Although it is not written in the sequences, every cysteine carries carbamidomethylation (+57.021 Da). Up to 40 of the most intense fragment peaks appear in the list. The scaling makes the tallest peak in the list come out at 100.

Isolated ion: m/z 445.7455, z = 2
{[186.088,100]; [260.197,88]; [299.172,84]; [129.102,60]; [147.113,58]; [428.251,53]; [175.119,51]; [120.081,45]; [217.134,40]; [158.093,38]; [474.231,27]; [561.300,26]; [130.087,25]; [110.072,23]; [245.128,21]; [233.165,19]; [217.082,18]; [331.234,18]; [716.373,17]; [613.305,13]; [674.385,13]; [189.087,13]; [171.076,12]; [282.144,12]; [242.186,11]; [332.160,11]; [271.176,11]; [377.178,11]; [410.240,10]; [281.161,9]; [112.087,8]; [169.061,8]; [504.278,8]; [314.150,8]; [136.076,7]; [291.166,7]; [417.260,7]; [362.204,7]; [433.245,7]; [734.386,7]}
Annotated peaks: 175.119 = y1, 377.178 = y3, 474.231 = y4, 417.260 = b3, 716.373 = b6, 158.093 = y1-NH3, 613.305 = y5-NH3, 233.165 = a2, 112.087 = imm(R-NH3), 120.081 = imm(F)
Suggested sequence: FIRPSDR [0.90]
Precursor mass error: -0.6 ppm
Intensity explained: 23%
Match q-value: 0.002

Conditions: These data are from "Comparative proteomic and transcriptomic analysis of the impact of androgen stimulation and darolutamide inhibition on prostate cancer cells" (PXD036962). Organism(s): Homo sapiens. Androgen-sensitive VCaP prostate cancer cells were stimulated with the synthetic androgen R1881 and treated with the AR antagonist darolutamide, and profiled by label-free proteomics at two time points. The study compares protein responses with transcript responses to androgen stimulation and AR inhibition. Conditions of this sample: strain: VCaP; material: prostate cancer cell line. The protein sample was treated with trypsin for digestion. Setup: Q Exactive Plus, HCD.